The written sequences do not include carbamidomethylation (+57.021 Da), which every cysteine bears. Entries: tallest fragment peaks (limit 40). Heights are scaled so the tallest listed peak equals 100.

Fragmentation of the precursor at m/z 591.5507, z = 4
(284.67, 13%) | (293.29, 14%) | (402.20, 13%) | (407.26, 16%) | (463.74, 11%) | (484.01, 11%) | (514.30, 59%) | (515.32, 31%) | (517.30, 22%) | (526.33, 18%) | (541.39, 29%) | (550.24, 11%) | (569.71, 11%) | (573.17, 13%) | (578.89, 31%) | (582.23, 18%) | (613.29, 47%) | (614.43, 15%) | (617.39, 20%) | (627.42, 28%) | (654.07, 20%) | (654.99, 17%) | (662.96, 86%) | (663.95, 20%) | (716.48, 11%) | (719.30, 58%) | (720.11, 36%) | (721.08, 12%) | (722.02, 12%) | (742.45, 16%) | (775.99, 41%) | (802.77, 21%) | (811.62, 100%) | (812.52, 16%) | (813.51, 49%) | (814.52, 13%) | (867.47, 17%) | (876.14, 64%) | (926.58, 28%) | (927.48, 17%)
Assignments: 402.20 = y3+, 407.26 = b7++, 463.74 = b8++, 514.30 = b4+, 613.29 = b5+, 614.43 = b5+ 13C, 627.42 = y11++, 662.96 = y12++, 716.48 = y6+, 719.30 = y13++, 742.45 = b6+, 775.99 = y14++, 811.62 = y15++, 813.51 = b7+, 814.52 = b7+ 13C, 876.14 = y16++, 926.58 = b8+, 927.48 = b8+ 13C
Candidates:
#1 RGWNVEALIAAVEEASNLNLR with a calcium ion in place of two protons (+37.947 Da) (unlocalised) (0.90)
Source protein: Uncharacterized protein (Tb06.4M18.770, Q584S1); Location: 517-537; Precursor neutral mass: 2362.174 Da

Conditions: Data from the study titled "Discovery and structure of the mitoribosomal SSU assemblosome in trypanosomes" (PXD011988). Material from Trypanosoma brucei brucei TREU927 was analysed. Affinity-purified small subunit assembly intermediate of the Trypanosoma brucei mitochondrial ribosome was analysed by LC-MS/MS to inventory mitoribosomal proteins and maturation factors. The inventory supported a cryo-EM structure. No comparison groups are designed. The sample: strain: TREU927; material: affinity-purified mitoribosomal small subunit assembly intermediate. Cleavage enzyme: trypsin. Run on LTQ Orbitrap Elite. Expect fragment mass errors of up to 0.5 m/z.